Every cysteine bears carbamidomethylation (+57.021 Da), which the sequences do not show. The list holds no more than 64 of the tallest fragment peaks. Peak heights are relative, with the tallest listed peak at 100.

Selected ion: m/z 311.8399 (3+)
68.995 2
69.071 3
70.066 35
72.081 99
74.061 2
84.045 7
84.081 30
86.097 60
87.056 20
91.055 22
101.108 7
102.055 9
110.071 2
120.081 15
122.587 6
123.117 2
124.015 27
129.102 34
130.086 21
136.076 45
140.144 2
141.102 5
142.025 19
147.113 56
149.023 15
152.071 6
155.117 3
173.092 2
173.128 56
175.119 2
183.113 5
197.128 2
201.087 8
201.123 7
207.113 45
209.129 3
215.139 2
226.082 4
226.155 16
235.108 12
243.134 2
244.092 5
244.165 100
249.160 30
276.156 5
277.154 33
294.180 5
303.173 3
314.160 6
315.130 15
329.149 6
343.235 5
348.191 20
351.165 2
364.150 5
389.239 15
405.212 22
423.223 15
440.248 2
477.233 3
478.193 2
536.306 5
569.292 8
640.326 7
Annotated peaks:
| m/z | ion |
|---|---|
| 147.113 | y1 |
| 74.061 | y1(2+) |
| 244.165 | y2 |
| 122.587 | y2(2+) |
| 343.235 | y3 |
| 277.154 | b2 |
| 348.191 | b3 |
| 477.233 | b4 |
| 129.102 | y1-H2O |
| 130.086 | y1-NH3 |
| 226.155 | y2-H2O |
| 440.248 | y4-NH3 |
| 569.292 | y5-NH3 |
| 640.326 | y6-NH3 |
| 249.160 | a2 |
| 173.092 | internal AE-CO |
| 197.128 | internal VP |
| 201.087 | internal AE |
| 207.113 | internal YA-CO |
| 226.082 | internal EN-H2O |
| 235.108 | internal YA |
| 244.092 | internal EN |
| 315.130 | internal AEN |
| 364.150 | internal YAE |
| 478.193 | internal YAEN |
| 70.066 | P immonium |
| 72.081 | V immonium |
| 84.045 | E-H2O immonium |
| 84.081 | K-NH3 immonium |
| 86.097 | L/I immonium |
| 87.056 | N immonium |
| 101.108 | K immonium |
| 102.055 | E immonium |
| 136.076 | Y immonium |
Peptide candidates:
- IYAENVPK | 0.99
Elemental formula: C43H68N10O13
Share of listed intensity explained: 73%
Bonds covered: 6 of 7
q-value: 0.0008
Stretches of unproven order: I1-Y2

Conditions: Organism of origin: Arabidopsis thaliana. Recorded for this sample: strain: Col-0; material: root; treatment: biotin 150 µM, 1 h; extract: streptavidin pull-down of biotinylated proteins. Digestion enzyme: trypsin. The measurements were made on Q Exactive HF. Multiply charged fragments may be listed at their singly charged m/z, since the data were charge-deconvoluted.